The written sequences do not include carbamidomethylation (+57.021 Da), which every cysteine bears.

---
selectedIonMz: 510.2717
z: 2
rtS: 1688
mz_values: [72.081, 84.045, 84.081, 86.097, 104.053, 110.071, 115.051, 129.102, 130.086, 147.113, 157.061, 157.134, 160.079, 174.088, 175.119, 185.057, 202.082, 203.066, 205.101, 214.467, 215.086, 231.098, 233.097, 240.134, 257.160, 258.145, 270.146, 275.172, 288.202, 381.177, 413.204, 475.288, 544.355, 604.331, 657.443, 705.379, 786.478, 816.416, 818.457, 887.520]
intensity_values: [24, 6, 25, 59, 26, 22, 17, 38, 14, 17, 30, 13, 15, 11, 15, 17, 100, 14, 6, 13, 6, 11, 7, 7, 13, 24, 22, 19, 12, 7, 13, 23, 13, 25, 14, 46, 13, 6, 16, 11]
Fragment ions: 147.113 [y1] | 275.172 [y2] | 475.288 [y4] | 604.331 [y5] | 705.379 [y6] | 818.457 [y7] | 202.082 [b2] | 129.102 [y1-18] | 130.086 [y1-17] | 257.160 [y2-18] | 258.145 [y2-17] | 185.057 [b2-17] | 174.088 [a2] | 231.098 [internal TE] | 84.045 [imm. E-18] | 84.081 [imm. K-17] | 86.097 [imm. L/I]
Suggested sequence: SNITESIQK
Estimated confidence: firm, 99%
Close rivals: -
Modifications: none; Monoisotopic mass: 1018.5295 Da; Precursor mass error: -0.6 ppm; Explained intensity: 59%; From protein: Uncharacterized protein (DPMN_166869, A0A9D4IUJ2); Species: Dreissena polymorpha; Observed mass: 1018.529 Da; Order not shown by the fragments: S1-N2, S6-I7

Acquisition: Sample: Dreissena polymorpha. Proteins were digested with trypsin. Instrument | Q Exactive HF.